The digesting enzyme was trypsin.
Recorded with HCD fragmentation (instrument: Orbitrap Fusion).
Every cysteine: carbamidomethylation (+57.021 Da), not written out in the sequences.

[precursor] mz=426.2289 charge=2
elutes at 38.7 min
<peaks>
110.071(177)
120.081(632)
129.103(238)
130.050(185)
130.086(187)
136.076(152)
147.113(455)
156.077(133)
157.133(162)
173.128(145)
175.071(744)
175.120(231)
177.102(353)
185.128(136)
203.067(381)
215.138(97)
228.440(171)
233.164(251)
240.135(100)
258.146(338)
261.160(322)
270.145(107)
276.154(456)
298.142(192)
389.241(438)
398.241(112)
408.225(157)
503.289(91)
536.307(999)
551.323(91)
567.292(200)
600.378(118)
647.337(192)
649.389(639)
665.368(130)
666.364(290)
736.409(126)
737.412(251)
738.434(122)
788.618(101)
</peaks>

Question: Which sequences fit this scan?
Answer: DSLFLEK
Match confidence: 99%

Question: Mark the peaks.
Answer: 120.08 (immonium F); 129.10 (y(1)-H2O); 130.09 (y(1)-NH3); 147.11 (y(1)); 175.07 (a(2)); 203.07 (b(2)); 233.16 (int LF-CO); 258.15 (y(2)-H2O); 261.16 (int LF); 276.15 (y(2)); 298.14 (b(3)-H2O); 389.24 (y(3)); 503.29 (int LFLE); 536.31 (y(4)); 649.39 (y(5)); 736.41 (y(6))